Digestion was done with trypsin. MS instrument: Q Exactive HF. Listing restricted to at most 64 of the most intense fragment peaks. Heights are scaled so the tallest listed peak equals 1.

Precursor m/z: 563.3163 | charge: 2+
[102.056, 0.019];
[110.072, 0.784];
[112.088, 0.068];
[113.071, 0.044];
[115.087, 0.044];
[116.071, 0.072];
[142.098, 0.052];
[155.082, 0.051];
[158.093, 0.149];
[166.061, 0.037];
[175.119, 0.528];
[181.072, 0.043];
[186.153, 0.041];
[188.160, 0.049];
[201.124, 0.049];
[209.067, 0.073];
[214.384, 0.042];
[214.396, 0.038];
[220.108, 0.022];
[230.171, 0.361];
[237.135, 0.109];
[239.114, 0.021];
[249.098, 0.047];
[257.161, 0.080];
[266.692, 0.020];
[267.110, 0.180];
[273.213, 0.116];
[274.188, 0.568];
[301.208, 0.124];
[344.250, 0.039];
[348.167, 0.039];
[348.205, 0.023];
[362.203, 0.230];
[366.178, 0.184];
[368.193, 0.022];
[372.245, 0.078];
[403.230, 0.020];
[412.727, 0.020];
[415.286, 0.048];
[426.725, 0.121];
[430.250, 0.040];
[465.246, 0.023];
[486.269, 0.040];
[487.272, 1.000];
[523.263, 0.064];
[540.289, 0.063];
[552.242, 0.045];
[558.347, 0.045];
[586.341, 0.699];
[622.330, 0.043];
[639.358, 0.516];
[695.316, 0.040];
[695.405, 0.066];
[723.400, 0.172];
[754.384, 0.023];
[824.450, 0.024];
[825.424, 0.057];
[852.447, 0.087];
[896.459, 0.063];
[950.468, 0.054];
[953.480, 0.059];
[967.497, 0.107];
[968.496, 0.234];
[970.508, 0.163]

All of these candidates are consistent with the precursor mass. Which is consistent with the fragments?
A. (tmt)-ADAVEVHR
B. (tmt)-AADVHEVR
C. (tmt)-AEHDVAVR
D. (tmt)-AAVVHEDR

Option B. b and y ions that find a matching peak: 7 for A, 15 for B, 7 for C and 5 for D.

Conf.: 0.99
Explained peaks: 175.12: y1 | 274.19: y2 | 403.23: y3 | 540.29: y4 | 639.36: y5 | 754.38: y6 | 825.42: y7 | 301.21: b1 | 372.25: b2 | 487.27: b3 | 586.34: b4 | 723.40: b5 | 362.20: b5++ | 852.45: b6 | 426.73: b6++ | 158.09: y1-NH3 | 257.16: y2-NH3 | 523.26: y4-NH3 | 622.33: y5-NH3 | 273.21: a1 | 344.25: a2 | 558.35: a4 | 695.41: a5 | 824.45: a6 | 237.14: VH internal | 239.11: HE-CO internal | 249.10: HE-H2O internal | 267.11: HE internal | 348.17: VHE-H2O internal | 366.18: VHE internal | 465.25: VHEV internal | 102.06: imm. E | 110.07: imm. H | 112.09: imm. R-NH3 | 230.17: whole tag